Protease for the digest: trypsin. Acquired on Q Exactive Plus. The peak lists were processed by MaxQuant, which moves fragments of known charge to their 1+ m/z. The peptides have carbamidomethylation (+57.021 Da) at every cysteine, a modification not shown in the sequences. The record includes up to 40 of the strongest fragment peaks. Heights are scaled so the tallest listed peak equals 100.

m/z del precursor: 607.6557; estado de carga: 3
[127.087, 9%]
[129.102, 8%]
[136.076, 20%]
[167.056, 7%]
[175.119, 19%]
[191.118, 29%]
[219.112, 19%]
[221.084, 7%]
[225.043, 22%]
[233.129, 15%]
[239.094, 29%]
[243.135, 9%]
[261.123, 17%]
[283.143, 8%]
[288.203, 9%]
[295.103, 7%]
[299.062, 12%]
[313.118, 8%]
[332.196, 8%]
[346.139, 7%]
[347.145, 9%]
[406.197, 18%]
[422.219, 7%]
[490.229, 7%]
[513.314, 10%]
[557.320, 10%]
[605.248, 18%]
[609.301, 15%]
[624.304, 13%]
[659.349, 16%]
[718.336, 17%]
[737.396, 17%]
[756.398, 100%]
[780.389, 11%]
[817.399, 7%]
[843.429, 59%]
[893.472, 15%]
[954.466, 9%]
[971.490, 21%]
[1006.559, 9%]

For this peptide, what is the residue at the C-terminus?
R, arginine.

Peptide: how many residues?
It contains 15 residues.

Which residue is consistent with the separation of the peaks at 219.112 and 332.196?
A residue mass of 113.084, that of leucine or isoleucine (L/I), matches the observed gap of 113.084.

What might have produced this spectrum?
AFIEYLLQSPNQELR 0.99

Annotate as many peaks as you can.
* 136.076 = immonium Y
* 175.119 = y(1)
* 191.118 = a(2)
* 219.112 = b(2)
* 243.135 = int(IE)
* 288.203 = y(2)
* 332.196 = b(3)
* 406.197 = int(IEY)
* 422.219 = y(7)^2
* 624.304 = b(5)
* 659.349 = y(5)
* 737.396 = b(6)
* 756.398 = y(6)
* 843.429 = y(7)
* 954.466 = y(8)-NH3
* 971.490 = y(8)

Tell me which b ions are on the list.
b2, b3, b5 and b6.

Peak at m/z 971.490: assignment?
m/z 971.490 corresponds to y(8), i.e. the last 8 residues (QSPNQELR), charge 1+.